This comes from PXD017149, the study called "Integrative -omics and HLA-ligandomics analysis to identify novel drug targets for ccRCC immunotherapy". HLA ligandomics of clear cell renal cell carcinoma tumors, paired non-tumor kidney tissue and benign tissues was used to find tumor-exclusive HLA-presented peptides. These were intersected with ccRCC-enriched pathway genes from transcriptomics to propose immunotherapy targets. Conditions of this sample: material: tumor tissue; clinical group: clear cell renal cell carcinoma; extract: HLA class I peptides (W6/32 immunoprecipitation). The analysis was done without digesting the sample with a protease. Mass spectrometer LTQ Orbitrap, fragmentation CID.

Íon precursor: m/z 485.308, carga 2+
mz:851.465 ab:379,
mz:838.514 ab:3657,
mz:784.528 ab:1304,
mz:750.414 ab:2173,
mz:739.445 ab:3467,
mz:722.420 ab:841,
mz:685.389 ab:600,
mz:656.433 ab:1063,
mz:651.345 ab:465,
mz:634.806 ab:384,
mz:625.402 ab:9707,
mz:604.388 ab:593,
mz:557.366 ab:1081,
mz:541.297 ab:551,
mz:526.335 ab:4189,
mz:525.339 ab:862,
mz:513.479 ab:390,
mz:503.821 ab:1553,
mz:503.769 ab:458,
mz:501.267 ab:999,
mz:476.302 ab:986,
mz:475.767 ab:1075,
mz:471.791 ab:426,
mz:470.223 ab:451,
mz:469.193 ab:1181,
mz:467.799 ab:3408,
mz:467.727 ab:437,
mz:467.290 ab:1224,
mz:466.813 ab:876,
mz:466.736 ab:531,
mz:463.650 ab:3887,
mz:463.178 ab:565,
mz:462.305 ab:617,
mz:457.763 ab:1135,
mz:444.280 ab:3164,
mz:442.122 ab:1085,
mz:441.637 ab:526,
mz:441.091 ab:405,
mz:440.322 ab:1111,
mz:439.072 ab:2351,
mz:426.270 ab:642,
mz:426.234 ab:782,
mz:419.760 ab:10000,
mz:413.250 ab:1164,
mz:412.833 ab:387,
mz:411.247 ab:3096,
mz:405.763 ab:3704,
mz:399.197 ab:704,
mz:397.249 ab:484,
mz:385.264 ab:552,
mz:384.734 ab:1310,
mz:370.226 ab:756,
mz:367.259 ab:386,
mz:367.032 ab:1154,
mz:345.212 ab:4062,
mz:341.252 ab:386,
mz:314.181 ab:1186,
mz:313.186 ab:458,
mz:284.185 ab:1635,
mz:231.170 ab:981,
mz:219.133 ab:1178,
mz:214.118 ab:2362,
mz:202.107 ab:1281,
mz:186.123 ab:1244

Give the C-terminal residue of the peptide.
Leucine or isoleucine, written L/I.

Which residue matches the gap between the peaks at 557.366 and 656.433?
The gap comes to 99.067. The residue that fits is valine (V), residue mass 99.068.

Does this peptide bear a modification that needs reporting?
No reportable modification.

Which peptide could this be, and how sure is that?
1. GQKVLVNVL | 99%

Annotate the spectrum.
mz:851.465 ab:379 ?,
mz:838.514 ab:3657 b8,
mz:784.528 ab:1304 y7,
mz:750.414 ab:2173 ?,
mz:739.445 ab:3467 b7,
mz:722.420 ab:841 b7-NH3,
mz:685.389 ab:600 ?,
mz:656.433 ab:1063 y6,
mz:651.345 ab:465 ?,
mz:634.806 ab:384 ?,
mz:625.402 ab:9707 b6,
mz:604.388 ab:593 ?,
mz:557.366 ab:1081 y5,
mz:541.297 ab:551 ?,
mz:526.335 ab:4189 b5,
mz:525.339 ab:862 ?,
mz:513.479 ab:390 ?,
mz:503.821 ab:1553 ?,
mz:503.769 ab:458 ?,
mz:501.267 ab:999 ?,
mz:476.302 ab:986 p-H2O(2+),
mz:475.767 ab:1075 ?,
mz:471.791 ab:426 ?,
mz:470.223 ab:451 ?,
mz:469.193 ab:1181 ?,
mz:467.799 ab:3408 ?,
mz:467.727 ab:437 ?,
mz:467.290 ab:1224 ?,
mz:466.813 ab:876 ?,
mz:466.736 ab:531 ?,
mz:463.650 ab:3887 ?,
mz:463.178 ab:565 ?,
mz:462.305 ab:617 ?,
mz:457.763 ab:1135 ?,
mz:444.280 ab:3164 y4,
mz:442.122 ab:1085 ?,
mz:441.637 ab:526 ?,
mz:441.091 ab:405 ?,
mz:440.322 ab:1111 int KVLV,
mz:439.072 ab:2351 ?,
mz:426.270 ab:642 y4-H2O,
mz:426.234 ab:782 ?,
mz:419.760 ab:10000 b8(2+),
mz:413.250 ab:1164 b4,
mz:412.833 ab:387 ?,
mz:411.247 ab:3096 b8-NH3(2+),
mz:405.763 ab:3704 ?,
mz:399.197 ab:704 ?,
mz:397.249 ab:484 ?,
mz:385.264 ab:552 ?,
mz:384.734 ab:1310 ?,
mz:370.226 ab:756 b7(2+),
mz:367.259 ab:386 ?,
mz:367.032 ab:1154 ?,
mz:345.212 ab:4062 y3,
mz:341.252 ab:386 int KVL,
mz:314.181 ab:1186 b3,
mz:313.186 ab:458 int VNV,
mz:284.185 ab:1635 ?,
mz:231.170 ab:981 y2,
mz:219.133 ab:1178 ?,
mz:214.118 ab:2362 int VN,
mz:202.107 ab:1281 ?,
mz:186.123 ab:1244 int VN-CO

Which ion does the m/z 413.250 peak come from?
That peak, m/z 413.250, is b4: the first 4 residues (GQKV), charge 1+.

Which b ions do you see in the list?
b3, b4, b5, b6, b7 and b8.